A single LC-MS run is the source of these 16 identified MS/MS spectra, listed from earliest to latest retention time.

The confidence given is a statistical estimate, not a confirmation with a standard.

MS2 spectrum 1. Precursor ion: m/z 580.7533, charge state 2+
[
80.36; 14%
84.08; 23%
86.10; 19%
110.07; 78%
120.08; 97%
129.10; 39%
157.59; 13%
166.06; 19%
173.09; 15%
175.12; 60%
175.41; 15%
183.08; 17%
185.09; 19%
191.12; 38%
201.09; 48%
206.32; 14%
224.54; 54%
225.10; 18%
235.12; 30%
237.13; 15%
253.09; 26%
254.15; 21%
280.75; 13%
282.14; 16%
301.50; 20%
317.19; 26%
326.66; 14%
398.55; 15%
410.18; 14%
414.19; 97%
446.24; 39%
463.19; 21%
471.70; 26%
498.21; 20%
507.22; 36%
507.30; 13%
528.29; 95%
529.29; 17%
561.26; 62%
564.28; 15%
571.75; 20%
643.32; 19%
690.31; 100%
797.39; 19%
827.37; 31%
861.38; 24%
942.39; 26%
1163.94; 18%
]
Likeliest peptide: FADHEDEAAR, very strong
Peak identities: [(110.07, "imm(H)"), (120.08, "imm(F)"), (173.09, "int EA-CO"), (175.12, "y1"), (183.08, "int EA-H2O"), (191.12, "a2"), (201.09, "int EA"), (225.10, "int DH-CO"), (253.09, "int DH"), (317.19, "y3"), (414.19, "y7^2+"), (446.24, "y4"), (463.19, "y8-NH3^2+"), (471.70, "y8^2+"), (498.21, "y9-H2O^2+"), (507.22, "y9^2+"), (561.26, "y5"), (571.75, "p-H2O^2+"), (690.31, "y6"), (827.37, "y7"), (942.39, "y8")]

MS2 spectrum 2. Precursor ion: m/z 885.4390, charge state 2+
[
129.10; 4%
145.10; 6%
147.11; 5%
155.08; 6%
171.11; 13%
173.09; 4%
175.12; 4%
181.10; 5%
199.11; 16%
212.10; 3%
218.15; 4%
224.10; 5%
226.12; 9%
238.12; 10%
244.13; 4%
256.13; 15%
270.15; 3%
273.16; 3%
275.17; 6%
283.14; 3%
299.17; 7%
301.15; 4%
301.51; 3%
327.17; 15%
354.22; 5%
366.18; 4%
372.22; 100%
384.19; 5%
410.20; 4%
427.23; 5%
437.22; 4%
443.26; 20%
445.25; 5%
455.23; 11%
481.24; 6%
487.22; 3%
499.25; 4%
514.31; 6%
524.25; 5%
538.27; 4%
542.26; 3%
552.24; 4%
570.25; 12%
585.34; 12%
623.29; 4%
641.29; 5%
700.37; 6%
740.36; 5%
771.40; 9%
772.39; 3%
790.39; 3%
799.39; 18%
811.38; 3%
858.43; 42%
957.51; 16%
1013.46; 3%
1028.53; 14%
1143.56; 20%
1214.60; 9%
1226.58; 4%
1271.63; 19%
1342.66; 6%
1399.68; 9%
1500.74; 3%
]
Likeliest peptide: TAPTGAGADAVSADAAAPGAK, very strong
Peak identities: [(129.10, "y1-H2O"), (145.10, "a2"), (147.11, "y1"), (155.08, "b2-H2O"), (171.11, "int AV"), (173.09, "b2"), (181.10, "int PT-H2O"), (199.11, "int PT"), (218.15, "y2"), (226.12, "int APG"), (238.12, "int PTG-H2O"), (256.13, "int PTG"), (270.15, "b3"), (275.17, "y3"), (327.17, "int APTG"), (354.22, "y4-H2O"), (372.22, "y4"), (384.19, "int PTGAG"), (410.20, "b5-H2O"), (443.26, "y5"), (481.24, "b6-H2O"), (499.25, "b6"), (514.31, "y6"), (538.27, "b7-H2O"), (585.34, "y7"), (700.37, "y8"), (771.40, "y9"), (790.39, "y19-H2O^2+"), (799.39, "y19^2+"), (858.43, "y10"), (957.51, "y11"), (1028.53, "y12"), (1143.56, "y13"), (1214.60, "y14"), (1271.63, "y15"), (1342.66, "y16"), (1399.68, "y17"), (1500.74, "y18")]

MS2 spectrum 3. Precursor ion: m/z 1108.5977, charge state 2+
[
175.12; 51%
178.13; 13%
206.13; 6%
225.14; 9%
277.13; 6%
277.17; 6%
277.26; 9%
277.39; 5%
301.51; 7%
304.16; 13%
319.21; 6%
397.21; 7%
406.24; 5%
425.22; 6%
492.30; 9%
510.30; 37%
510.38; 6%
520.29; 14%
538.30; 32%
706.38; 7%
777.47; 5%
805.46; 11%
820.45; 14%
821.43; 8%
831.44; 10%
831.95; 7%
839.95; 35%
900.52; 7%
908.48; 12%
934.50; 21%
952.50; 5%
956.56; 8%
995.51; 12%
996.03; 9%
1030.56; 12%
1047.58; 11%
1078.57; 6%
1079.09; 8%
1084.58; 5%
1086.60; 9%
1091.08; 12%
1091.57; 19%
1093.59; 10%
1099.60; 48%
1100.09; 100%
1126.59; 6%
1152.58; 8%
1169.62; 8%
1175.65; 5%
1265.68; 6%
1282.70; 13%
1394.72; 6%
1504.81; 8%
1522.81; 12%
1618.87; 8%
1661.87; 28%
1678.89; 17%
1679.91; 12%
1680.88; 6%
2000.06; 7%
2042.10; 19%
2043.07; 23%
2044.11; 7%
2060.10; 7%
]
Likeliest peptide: LLSSHPAVEIGAVTAHSSAGRR, strong
Peak identities: [(175.12, "y1"), (397.21, "int PAVE"), (425.22, "int LSSH"), (510.30, "a5"), (520.29, "b5-H2O"), (538.30, "b5"), (706.38, "b7"), (777.47, "a8"), (805.46, "b8"), (831.44, "y17-NH3^2+"), (839.95, "y17^2+"), (908.48, "y18^2+"), (934.50, "b9"), (995.51, "y20^2+"), (1047.58, "b10"), (1086.60, "b11-H2O"), (1099.60, "p-H2O^2+"), (1100.09, "p-NH3^2+"), (1152.58, "y12-NH3"), (1169.62, "y12"), (1175.65, "b12"), (1265.68, "y13-NH3"), (1282.70, "y13"), (1394.72, "y14-NH3"), (1661.87, "y17-NH3"), (1678.89, "y17"), (2042.10, "b21")]

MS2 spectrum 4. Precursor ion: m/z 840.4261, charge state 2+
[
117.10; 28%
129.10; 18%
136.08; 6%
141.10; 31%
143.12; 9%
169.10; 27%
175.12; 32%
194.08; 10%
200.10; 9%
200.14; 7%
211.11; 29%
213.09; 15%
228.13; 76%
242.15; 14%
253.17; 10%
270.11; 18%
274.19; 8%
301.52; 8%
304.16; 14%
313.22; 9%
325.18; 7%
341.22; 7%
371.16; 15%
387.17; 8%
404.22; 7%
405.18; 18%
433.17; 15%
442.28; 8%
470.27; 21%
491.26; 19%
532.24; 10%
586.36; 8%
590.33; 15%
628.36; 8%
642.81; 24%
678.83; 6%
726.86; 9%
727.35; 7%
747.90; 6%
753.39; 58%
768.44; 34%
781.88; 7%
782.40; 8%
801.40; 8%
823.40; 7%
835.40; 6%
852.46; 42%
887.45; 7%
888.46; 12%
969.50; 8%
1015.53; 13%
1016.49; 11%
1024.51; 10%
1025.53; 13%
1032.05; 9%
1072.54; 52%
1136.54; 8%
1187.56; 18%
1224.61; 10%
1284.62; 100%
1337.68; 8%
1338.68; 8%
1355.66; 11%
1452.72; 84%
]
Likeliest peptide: VQPAPDGYVYVSAGTR, very strong
Peak identities: [(136.08, "imm(Y)"), (141.10, "int PA-CO"), (169.10, "int PA"), (175.12, "y1"), (200.14, "a2"), (211.11, "b2-NH3"), (213.09, "int PD"), (228.13, "b2"), (270.11, "int PDG"), (325.18, "b3"), (404.22, "y4"), (433.17, "int PDGY"), (491.26, "y5"), (532.24, "int PDGYV"), (590.33, "y6"), (642.81, "y12^2+"), (726.86, "y14^2+"), (753.39, "y7"), (781.88, "y15-H2O^2+"), (852.46, "y8"), (1015.53, "y9"), (1072.54, "y10"), (1187.56, "y11"), (1284.62, "y12"), (1355.66, "y13"), (1452.72, "y14")]

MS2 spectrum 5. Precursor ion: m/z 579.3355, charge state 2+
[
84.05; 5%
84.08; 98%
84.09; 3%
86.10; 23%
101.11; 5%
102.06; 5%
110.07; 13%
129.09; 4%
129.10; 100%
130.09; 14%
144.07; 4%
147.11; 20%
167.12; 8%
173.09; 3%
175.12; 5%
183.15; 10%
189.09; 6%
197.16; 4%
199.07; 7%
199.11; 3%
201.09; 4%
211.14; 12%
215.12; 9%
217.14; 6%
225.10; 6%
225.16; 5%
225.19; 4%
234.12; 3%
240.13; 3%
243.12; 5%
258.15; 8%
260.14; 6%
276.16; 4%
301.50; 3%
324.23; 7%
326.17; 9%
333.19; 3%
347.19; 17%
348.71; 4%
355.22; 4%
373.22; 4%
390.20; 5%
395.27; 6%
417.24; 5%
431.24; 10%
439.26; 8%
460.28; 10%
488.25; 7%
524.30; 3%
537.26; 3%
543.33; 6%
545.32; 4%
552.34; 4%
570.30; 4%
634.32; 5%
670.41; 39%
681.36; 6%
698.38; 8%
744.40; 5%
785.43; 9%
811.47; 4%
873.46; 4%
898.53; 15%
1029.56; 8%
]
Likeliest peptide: KMIDPLIAEK, very strong
Peak identities: [(84.05, "imm(E-H2O)"), (84.08, "imm(K-NH3)"), (86.10, "imm(L/I)"), (101.11, "a1"), (102.06, "imm(E)"), (129.10, "y1-H2O"), (130.09, "y1-NH3"), (147.11, "y1"), (243.12, "b2-NH3"), (258.15, "y2-H2O"), (260.14, "b2"), (276.16, "y2"), (324.23, "int PLI"), (326.17, "int IDP"), (347.19, "y3"), (355.22, "b3-H2O"), (373.22, "b3"), (395.27, "int PLIA"), (439.26, "int IDPL"), (460.28, "y4"), (488.25, "b4"), (524.30, "int PLIAE"), (670.41, "y6"), (681.36, "b6-NH3"), (698.38, "b6"), (785.43, "y7"), (811.47, "b7"), (898.53, "y8"), (1029.56, "y9")]

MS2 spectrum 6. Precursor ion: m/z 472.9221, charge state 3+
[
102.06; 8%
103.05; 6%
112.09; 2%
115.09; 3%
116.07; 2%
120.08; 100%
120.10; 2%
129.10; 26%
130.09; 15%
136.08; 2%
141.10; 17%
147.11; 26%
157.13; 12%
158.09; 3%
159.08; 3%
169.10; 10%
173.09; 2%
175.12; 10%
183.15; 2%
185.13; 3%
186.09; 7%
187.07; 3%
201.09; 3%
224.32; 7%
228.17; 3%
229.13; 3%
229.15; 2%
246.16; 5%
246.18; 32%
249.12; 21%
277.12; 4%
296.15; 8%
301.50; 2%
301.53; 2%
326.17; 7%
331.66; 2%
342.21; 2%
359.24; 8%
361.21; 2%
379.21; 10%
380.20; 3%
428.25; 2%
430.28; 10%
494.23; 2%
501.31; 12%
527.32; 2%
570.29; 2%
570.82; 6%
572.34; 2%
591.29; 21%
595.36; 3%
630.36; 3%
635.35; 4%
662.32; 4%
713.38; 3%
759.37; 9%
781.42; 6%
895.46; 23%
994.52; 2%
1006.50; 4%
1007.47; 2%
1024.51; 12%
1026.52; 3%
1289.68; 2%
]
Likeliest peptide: FENGERLPLDVK, strong
Peak identities: [(102.06, "imm(E)"), (112.09, "imm(R-NH3)"), (120.08, "imm(F)"), (129.10, "y1-H2O"), (130.09, "y1-NH3"), (147.11, "y1"), (159.08, "int GE-CO"), (187.07, "int GE"), (228.17, "y2-H2O"), (229.15, "y2-NH3"), (246.18, "y2"), (249.12, "a2"), (277.12, "b2"), (326.17, "int PLD"), (361.21, "y3"), (570.82, "y10^2+"), (635.35, "y11^2+")]

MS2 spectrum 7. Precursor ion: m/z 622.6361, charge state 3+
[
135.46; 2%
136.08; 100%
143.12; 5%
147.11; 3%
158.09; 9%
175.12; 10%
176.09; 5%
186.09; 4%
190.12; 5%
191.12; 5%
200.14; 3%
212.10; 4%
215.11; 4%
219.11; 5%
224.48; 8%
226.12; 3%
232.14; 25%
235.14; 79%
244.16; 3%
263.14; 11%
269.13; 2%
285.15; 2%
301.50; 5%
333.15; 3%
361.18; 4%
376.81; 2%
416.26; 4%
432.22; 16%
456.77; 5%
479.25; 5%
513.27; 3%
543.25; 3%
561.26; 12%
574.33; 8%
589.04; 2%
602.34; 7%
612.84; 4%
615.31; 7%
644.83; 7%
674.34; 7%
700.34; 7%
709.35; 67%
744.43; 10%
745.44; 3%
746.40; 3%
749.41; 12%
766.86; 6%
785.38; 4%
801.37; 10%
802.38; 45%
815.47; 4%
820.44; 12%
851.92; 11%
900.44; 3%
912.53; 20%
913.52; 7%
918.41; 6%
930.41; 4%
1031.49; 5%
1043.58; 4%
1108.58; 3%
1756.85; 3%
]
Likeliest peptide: YVADERTLDELEAEGR, very strong
Peak identities: [(136.08, "imm(Y)"), (158.09, "y1-NH3"), (175.12, "y1"), (215.11, "y2-NH3"), (232.14, "y2"), (235.14, "a2"), (263.14, "b2"), (361.18, "y3"), (432.22, "y4"), (543.25, "y5-H2O"), (561.26, "y5"), (644.83, "y11^2+"), (674.34, "y6"), (700.34, "y12-H2O^2+"), (709.35, "y12^2+"), (766.86, "y13^2+"), (785.38, "y7-H2O"), (802.38, "y14^2+"), (851.92, "y15^2+"), (918.41, "y8"), (1031.49, "y9")]

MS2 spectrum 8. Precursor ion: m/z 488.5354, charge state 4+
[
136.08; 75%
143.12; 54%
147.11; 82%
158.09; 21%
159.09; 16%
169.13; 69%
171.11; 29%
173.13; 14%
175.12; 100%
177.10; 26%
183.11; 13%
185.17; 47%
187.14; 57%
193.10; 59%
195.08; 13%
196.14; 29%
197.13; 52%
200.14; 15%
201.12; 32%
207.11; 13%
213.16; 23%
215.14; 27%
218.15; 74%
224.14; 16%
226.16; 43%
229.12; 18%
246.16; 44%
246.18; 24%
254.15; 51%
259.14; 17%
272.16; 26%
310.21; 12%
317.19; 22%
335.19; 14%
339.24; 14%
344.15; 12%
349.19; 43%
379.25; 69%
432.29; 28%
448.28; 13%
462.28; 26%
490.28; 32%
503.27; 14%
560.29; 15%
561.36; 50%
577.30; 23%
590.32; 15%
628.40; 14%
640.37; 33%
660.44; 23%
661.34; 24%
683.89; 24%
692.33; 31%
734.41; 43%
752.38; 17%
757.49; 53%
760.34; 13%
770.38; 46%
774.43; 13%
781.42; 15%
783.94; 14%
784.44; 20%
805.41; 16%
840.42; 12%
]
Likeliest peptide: LGTLVTSPNFRHPVTLAK, very strong
Peak identities: [(143.12, "a2"), (147.11, "y1"), (171.11, "b2"), (200.14, "y2-H2O"), (201.12, "y2-NH3"), (218.15, "y2"), (254.15, "b3-H2O"), (272.16, "b3"), (432.29, "y4"), (628.40, "y6"), (640.37, "y11^2+"), (683.89, "y12^2+"), (734.41, "y13^2+"), (783.94, "y14^2+"), (784.44, "y14^2+ isotope")]

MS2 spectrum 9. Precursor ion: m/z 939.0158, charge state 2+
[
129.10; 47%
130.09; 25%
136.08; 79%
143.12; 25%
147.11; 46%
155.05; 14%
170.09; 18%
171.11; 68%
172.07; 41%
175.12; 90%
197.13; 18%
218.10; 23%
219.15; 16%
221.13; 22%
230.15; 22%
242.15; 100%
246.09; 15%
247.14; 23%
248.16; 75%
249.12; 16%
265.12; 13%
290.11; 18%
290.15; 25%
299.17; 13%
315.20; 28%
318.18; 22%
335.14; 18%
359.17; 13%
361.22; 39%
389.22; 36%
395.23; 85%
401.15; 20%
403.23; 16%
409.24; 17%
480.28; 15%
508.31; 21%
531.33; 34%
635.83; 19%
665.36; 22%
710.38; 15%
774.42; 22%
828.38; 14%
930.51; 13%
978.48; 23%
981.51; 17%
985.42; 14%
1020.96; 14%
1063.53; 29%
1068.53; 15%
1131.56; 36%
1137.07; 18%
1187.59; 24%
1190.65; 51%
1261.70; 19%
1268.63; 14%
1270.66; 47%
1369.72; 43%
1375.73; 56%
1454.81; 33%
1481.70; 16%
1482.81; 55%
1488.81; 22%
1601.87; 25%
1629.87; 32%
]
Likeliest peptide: VAAFINAPSRNEVIFTK, strong
Peak identities: [(129.10, "y1-H2O"), (130.09, "y1-NH3"), (143.12, "a2"), (147.11, "y1"), (171.11, "b2"), (221.13, "int FT-CO"), (230.15, "y2-H2O"), (242.15, "b3"), (248.16, "y2"), (249.12, "int FT"), (290.15, "int AAF"), (299.17, "int INA"), (361.22, "a4"), (389.22, "b4"), (395.23, "y3"), (508.31, "y4"), (635.83, "b12^2+"), (930.51, "p-NH3^2+"), (1190.65, "y10"), (1261.70, "y11"), (1270.66, "b12"), (1369.72, "b13"), (1375.73, "y12"), (1454.81, "a14"), (1482.81, "b14"), (1488.81, "y13"), (1601.87, "a15"), (1629.87, "b15")]

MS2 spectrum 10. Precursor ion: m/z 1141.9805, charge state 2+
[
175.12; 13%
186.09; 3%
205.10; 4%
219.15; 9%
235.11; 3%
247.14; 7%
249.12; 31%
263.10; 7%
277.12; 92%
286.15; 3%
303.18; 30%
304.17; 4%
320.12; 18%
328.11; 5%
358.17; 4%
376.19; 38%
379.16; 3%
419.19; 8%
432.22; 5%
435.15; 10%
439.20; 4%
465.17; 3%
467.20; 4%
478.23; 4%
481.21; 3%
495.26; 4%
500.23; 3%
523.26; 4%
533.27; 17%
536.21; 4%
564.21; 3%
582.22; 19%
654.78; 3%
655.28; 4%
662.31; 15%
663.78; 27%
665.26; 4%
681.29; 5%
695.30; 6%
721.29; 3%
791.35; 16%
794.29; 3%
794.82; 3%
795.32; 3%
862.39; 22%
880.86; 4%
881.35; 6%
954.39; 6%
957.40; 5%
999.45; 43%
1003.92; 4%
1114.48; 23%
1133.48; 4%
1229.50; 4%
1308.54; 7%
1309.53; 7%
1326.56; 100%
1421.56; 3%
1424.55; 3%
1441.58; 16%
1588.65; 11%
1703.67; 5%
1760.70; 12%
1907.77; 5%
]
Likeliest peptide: FEVFGDFDPDDHAEETEQR, very strong
Peak identities: [(175.12, "y1"), (205.10, "int FG"), (219.15, "int VF-CO"), (235.11, "int DF-CO"), (247.14, "int VF"), (249.12, "a2"), (263.10, "int DF"), (277.12, "b2"), (286.15, "y2-NH3"), (303.18, "y2"), (320.12, "int FGD"), (328.11, "int DPD"), (358.17, "b3-H2O"), (376.19, "b3"), (419.19, "int VFGD"), (432.22, "y3"), (435.15, "int GDFD"), (465.17, "int PDDH"), (467.20, "int FGDF"), (495.26, "a4"), (523.26, "b4"), (533.27, "y4"), (536.21, "int PDDHA"), (654.78, "y11-H2O^2+"), (655.28, "y11-H2O^2+ isotope"), (662.31, "y5"), (663.78, "y11^2+"), (695.30, "b6"), (721.29, "y12^2+"), (791.35, "y6"), (794.82, "y13^2+"), (862.39, "y7"), (880.86, "y15^2+"), (954.39, "y16^2+"), (957.40, "b8"), (999.45, "y8"), (1003.92, "y17^2+"), (1114.48, "y9"), (1229.50, "y10"), (1308.54, "y11-H2O"), (1309.53, "y11-NH3"), (1326.56, "y11"), (1421.56, "b12"), (1424.55, "y12-NH3"), (1441.58, "y12"), (1588.65, "y13"), (1703.67, "y14"), (1760.70, "y15"), (1907.77, "y16")]

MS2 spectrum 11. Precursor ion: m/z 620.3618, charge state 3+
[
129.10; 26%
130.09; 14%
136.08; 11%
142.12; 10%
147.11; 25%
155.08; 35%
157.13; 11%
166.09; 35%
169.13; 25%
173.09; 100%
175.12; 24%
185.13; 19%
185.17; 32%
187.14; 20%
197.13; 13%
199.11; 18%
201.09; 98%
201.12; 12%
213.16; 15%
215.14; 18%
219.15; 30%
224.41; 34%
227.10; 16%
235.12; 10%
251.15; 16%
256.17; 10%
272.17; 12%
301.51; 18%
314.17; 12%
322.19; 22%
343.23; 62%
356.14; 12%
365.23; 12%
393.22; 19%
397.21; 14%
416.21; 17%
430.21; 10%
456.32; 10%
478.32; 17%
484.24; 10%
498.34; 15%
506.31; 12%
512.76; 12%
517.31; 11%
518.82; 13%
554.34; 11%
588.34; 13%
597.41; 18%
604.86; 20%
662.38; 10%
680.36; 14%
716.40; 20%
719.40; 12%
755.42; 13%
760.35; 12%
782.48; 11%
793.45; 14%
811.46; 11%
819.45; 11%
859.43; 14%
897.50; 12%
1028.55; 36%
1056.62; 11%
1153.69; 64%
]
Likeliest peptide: AELAALHPGIETTVLPVK, strong
Peak identities: [(129.10, "y1-H2O"), (130.09, "y1-NH3"), (147.11, "y1"), (173.09, "a2"), (201.09, "b2"), (256.17, "int LAA"), (314.17, "b3"), (322.19, "int ALH"), (343.23, "y3"), (393.22, "int AALH"), (397.21, "int PGIE"), (456.32, "y4"), (1153.69, "y11")]

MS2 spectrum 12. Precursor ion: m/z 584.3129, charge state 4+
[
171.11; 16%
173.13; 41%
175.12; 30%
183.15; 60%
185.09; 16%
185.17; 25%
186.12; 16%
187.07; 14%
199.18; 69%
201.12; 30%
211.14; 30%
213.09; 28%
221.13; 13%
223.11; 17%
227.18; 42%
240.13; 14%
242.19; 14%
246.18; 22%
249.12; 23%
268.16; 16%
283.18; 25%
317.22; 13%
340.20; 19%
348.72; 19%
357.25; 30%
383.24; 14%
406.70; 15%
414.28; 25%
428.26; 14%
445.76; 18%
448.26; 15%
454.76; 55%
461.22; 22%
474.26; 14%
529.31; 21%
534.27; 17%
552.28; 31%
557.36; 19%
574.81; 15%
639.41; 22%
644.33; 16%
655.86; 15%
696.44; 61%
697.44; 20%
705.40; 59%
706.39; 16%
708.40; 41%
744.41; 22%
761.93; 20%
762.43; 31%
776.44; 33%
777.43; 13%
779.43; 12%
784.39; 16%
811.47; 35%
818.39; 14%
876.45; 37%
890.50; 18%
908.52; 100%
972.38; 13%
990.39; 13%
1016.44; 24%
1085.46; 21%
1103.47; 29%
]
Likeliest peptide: LSYEGEHWTLPLPDGPGKPIK, strong
Peak identities: [(173.13, "a2"), (201.12, "b2"), (242.19, "y2-H2O"), (283.18, "int PGK"), (340.20, "int GPGK"), (348.72, "y7^2+"), (357.25, "y3"), (445.76, "y9-H2O^2+"), (454.76, "y9^2+"), (552.28, "int PDGPGK"), (639.41, "y6"), (696.44, "y7"), (811.47, "y8"), (890.50, "y9-H2O"), (908.52, "y9"), (1085.46, "b9-H2O"), (1103.47, "b9")]

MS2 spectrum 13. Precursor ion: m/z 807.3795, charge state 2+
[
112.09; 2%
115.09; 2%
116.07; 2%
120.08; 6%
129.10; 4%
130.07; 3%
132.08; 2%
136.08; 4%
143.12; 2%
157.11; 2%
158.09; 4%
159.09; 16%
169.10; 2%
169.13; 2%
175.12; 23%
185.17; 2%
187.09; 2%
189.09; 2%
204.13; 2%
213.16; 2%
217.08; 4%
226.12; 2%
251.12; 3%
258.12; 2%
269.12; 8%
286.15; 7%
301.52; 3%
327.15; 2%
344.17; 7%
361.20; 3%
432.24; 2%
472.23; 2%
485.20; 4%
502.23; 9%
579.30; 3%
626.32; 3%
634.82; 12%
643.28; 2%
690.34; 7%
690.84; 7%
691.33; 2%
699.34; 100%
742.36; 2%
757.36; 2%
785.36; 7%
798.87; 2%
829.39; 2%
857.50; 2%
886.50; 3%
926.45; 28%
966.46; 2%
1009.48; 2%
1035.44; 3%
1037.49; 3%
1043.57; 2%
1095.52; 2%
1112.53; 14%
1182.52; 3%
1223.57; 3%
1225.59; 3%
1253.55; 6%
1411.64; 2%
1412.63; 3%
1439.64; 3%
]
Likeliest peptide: TDERWPSYFAWR, very strong
Peak identities: [(112.09, "imm(R-NH3)"), (120.08, "imm(F)"), (136.08, "imm(Y)"), (157.11, "y1-H2O"), (158.09, "y1-NH3"), (159.09, "imm(W)"), (175.12, "y1"), (189.09, "a2"), (217.08, "b2"), (258.12, "int AW"), (286.15, "int ER"), (344.17, "y2-NH3"), (361.20, "y2"), (432.24, "y3"), (472.23, "int ERW"), (485.20, "b4-NH3"), (502.23, "b4"), (579.30, "y4"), (634.82, "y9^2+"), (690.34, "y10-H2O^2+"), (690.84, "y10-NH3^2+"), (699.34, "y10^2+"), (742.36, "y5"), (757.36, "a6"), (785.36, "b6"), (798.87, "p-NH3^2+"), (829.39, "y6"), (926.45, "y7"), (1035.44, "b8"), (1112.53, "y8"), (1182.52, "b9"), (1253.55, "b10"), (1411.64, "a11"), (1439.64, "b11")]

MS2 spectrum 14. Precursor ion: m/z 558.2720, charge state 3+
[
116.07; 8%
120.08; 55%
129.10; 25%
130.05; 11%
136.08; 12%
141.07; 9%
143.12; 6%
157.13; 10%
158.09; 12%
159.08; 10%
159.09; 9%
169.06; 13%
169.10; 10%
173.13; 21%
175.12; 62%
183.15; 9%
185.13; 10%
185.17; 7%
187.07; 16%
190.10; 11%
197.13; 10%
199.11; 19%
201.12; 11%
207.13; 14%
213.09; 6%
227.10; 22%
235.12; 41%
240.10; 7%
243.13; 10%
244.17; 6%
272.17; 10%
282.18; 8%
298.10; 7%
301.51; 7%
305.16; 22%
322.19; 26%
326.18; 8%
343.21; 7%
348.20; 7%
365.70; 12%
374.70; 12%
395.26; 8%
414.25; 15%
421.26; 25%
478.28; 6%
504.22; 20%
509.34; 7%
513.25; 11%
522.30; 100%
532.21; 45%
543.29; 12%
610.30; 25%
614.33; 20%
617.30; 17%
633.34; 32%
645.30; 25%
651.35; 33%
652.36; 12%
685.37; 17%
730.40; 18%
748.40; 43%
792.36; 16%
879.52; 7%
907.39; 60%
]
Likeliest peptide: EGEPHLFDPETVFR, very strong
Peak identities: [(120.08, "imm(F)"), (158.09, "y1-NH3"), (159.08, "a2"), (169.06, "b2-H2O"), (173.13, "int TV-CO"), (175.12, "y1"), (187.07, "b2"), (199.11, "int EP-CO"), (201.12, "int TV"), (207.13, "int PH-CO"), (213.09, "int DP"), (227.10, "int EP"), (235.12, "int PH"), (298.10, "b3-H2O"), (305.16, "y2-NH3"), (322.19, "y2"), (348.20, "int PHL"), (365.70, "y6-H2O^2+"), (374.70, "y6^2+"), (421.26, "y3"), (513.25, "int HLFD"), (522.30, "y4"), (532.21, "b5-H2O"), (610.30, "int PHLFD"), (633.34, "y5-H2O"), (645.30, "b6-H2O"), (651.35, "y5"), (748.40, "y6"), (792.36, "b7-H2O"), (907.39, "b8-H2O")]

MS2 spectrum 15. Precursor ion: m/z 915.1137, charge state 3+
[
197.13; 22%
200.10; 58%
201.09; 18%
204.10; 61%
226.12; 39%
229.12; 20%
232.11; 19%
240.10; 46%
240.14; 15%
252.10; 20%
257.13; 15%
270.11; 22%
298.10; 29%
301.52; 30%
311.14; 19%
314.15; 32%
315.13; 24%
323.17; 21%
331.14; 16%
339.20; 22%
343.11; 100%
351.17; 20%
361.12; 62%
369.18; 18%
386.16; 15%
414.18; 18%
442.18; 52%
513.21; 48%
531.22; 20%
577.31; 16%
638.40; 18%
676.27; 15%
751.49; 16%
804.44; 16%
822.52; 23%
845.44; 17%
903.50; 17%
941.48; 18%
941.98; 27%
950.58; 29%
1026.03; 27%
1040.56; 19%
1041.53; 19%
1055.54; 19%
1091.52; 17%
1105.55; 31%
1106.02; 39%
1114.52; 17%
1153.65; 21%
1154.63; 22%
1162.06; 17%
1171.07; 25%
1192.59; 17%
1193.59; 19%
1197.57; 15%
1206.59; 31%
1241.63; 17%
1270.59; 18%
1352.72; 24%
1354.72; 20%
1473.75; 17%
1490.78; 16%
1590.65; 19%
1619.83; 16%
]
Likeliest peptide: EAC[+57.0215]VAYVEEHWTDLRPASLIAQQG, strong
Peak identities: [(201.09, "b2"), (204.10, "y2"), (314.15, "y3-H2O"), (315.13, "y3-NH3"), (331.14, "int AC[+57.0215]V"), (343.11, "b3-H2O"), (361.12, "b3"), (386.16, "y4-NH3"), (442.18, "b4-H2O"), (513.21, "b5-H2O"), (531.22, "b5"), (676.27, "b6-H2O"), (1106.02, "b19-NH3^2+"), (1114.52, "b19^2+"), (1162.06, "b20-H2O^2+"), (1171.07, "b20^2+"), (1206.59, "b21^2+"), (1352.72, "y13-NH3"), (1590.65, "b13")]

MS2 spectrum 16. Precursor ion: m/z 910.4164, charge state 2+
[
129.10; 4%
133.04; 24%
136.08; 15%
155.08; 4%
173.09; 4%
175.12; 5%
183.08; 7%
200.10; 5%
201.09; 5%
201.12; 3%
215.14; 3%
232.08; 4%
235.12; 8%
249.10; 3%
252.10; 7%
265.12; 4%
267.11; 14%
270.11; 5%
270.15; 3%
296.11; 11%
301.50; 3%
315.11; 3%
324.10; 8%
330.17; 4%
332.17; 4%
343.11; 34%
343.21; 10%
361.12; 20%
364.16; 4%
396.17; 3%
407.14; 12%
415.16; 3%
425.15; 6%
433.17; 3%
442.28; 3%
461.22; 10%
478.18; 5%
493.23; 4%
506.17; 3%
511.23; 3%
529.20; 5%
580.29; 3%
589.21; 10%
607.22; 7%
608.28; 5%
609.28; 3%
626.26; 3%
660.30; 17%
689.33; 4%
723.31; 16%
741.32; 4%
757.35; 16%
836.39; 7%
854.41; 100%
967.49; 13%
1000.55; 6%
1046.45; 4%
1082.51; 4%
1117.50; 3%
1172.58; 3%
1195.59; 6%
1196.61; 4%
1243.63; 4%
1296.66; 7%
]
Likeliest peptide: EAC[+57.0215]YTLDLPPHEFDL, very strong
Peak identities: [(133.04, "imm(C(cam))"), (136.08, "imm(Y)"), (173.09, "a2"), (183.08, "b2-H2O"), (201.09, "b2"), (215.14, "int TL"), (232.08, "int AC[+57.0215]"), (235.12, "int PH"), (249.10, "int HE-H2O"), (265.12, "int YT"), (267.11, "int HE"), (296.11, "int C[+57.0215]Y-CO"), (324.10, "int C[+57.0215]Y"), (330.17, "int TLD"), (332.17, "int PPH"), (343.11, "b3-H2O"), (361.12, "b3"), (364.16, "int PHE"), (407.14, "int C[+57.0215]YT-H2O"), (425.15, "int C[+57.0215]YT"), (461.22, "int PPHE"), (493.23, "int YTLD"), (506.17, "b4-H2O"), (511.23, "int PHEF"), (529.20, "int HEFD"), (607.22, "b5-H2O"), (608.28, "int PPHEF"), (626.26, "int PHEFD"), (660.30, "y5"), (723.31, "int PPHEFD"), (757.35, "y6"), (836.39, "y7-H2O"), (854.41, "y7"), (967.49, "y8"), (1082.51, "y9"), (1195.59, "y10")]

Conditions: Species sampled: Streptomyces peucetius subsp. caesius. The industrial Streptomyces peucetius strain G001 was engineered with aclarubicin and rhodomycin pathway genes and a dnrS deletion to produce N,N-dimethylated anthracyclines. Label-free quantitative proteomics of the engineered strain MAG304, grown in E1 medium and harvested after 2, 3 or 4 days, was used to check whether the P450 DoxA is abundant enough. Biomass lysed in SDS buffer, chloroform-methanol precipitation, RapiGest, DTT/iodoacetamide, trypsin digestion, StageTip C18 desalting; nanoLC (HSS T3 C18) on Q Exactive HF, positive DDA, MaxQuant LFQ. Proteins were subjected to digestion with trypsin. The instrument was Q Exactive HF, and the fragmentation method was HCD.